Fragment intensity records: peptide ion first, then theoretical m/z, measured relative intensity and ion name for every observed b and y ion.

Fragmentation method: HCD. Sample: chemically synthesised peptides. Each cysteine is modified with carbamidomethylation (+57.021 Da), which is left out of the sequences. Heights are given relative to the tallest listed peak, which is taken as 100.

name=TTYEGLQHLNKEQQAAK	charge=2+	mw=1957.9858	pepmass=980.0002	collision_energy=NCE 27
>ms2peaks
203.103,12 <b_2+>
218.150,11 <y_2+>
289.187,23 <y_3+>
417.246,15 <y_4+>
545.304,24 <y_5+>
552.230,12 <b_5+>
665.314,12 <b_6+>
674.347,17 <y_6+>
732.900,76 <y_13++>
797.421,25 <y_14++>
802.442,18 <y_7+>
835.910,10 <b_14++>
871.429,43 <b_15++>
878.952,55 <y_15++>
906.947,62 <b_16++>
916.485,100 <y_8+>
930.432,32 <b_8+>
1029.569,42 <y_9+>
1043.516,44 <b_9+>
1157.559,18 <b_10+>
1166.628,58 <y_10+>
1294.686,31 <y_11+>
1542.755,14 <b_13+>
1670.813,17 <b_14+>
$$$$

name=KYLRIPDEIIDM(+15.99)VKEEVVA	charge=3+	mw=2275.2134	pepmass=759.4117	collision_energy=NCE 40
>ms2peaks
189.123,78 <y_2+>
443.761,22 <b_7++>
508.282,52 <b_8++>
561.351,44 <b_4+>
564.824,39 <b_9++>
621.366,17 <b_10++>
674.435,25 <b_5+>
678.880,74 <b_11++>
752.397,32 <b_12++>
886.515,75 <b_7+>
930.500,17 <b_15++>
936.493,17 <y_16++>
1015.557,100 <b_8+>
1128.641,35 <b_9+>
1241.725,15 <b_10+>
1356.752,25 <b_11+>
$$$$

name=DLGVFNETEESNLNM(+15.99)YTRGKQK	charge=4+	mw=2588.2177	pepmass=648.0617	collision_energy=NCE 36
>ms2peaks
138.089,4 <y_2++>
147.113,57 <y_1+>
229.118,92 <b_2+>
275.171,17 <y_2+>
286.140,100 <b_3+>
385.208,23 <b_4+>
460.288,7 <y_4+>
514.271,9 <y_8++>
532.277,8 <b_5+>
571.293,37 <y_9++>
616.389,4 <y_5+>
627.835,23 <y_10++>
684.856,15 <y_11++>
717.437,9 <y_6+>
728.372,49 <y_12++>
792.894,42 <y_13++>
825.404,17 <y_21+++>
857.415,33 <y_14++>
880.500,11 <y_7+>
907.939,26 <y_15++>
972.460,11 <y_16++>
1029.481,11 <y_17++>
1103.016,5 <y_18++>
1141.578,7 <y_9+>
$$$$

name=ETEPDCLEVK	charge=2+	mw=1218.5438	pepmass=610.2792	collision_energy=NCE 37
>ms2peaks
147.113,62 <y_1+>
231.098,28 <b_2+>
246.181,70 <y_2+>
324.673,1 <y_5++>
360.140,1 <b_3+>
375.224,31 <y_3+>
382.186,1 <y_6++>
430.713,66 <y_7++>
488.308,28 <y_4+>
648.339,54 <y_5+>
763.365,51 <y_6+>
845.335,1 <b_7+>
860.418,100 <y_7+>
989.461,7 <y_8+>
1090.509,1 <y_9+>
$$$$

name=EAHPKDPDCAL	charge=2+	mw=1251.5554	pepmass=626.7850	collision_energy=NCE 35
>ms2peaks
132.102,20 <y_1+>
201.087,3 <b_2+>
203.139,18 <y_2+>
338.146,100 <b_3+>
339.664,1 <b_6++>
363.170,10 <y_3+>
388.190,2 <b_7++>
435.199,2 <b_4+>
445.704,10 <b_8++>
458.216,5 <y_8++>
525.719,9 <b_9++>
526.745,3 <y_9++>
561.238,6 <b_10++>
563.294,3 <b_5+>
575.249,23 <y_5+>
678.321,15 <b_6+>
690.276,7 <y_6+>
818.371,9 <y_7+>
890.400,11 <b_8+>
915.424,39 <y_8+>
1050.431,3 <b_9+>
1121.468,3 <b_10+>
$$$$

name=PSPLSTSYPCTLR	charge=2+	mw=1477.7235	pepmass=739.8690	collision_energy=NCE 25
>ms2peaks
175.119,12 <y_1+>
395.229,4 <b_4+>
482.261,9 <b_5+>
646.334,27 <y_5+>
647.827,100 <y_11++>
691.343,10 <y_12++>
809.397,13 <y_6+>
833.404,4 <b_8+>
896.429,11 <y_7+>
997.477,14 <y_8+>
1084.509,28 <y_9+>
1294.646,12 <y_11+>
$$$$

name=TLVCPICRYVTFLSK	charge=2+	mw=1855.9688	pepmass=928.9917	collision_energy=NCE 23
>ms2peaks
147.113,38 <y_1+>
215.139,34 <b_2+>
234.145,100 <y_2+>
314.207,16 <b_3+>
347.229,38 <y_3+>
474.238,18 <b_4+>
494.297,29 <y_4+>
595.345,48 <y_5+>
692.376,18 <y_11++>
755.881,24 <b_12++>
772.392,80 <y_12++>
812.423,45 <b_13++>
821.926,58 <y_13++>
855.939,38 <b_14++>
1262.638,38 <b_10+>
1383.745,41 <y_11+>
1510.755,41 <b_12+>
1623.839,46 <b_13+>
$$$$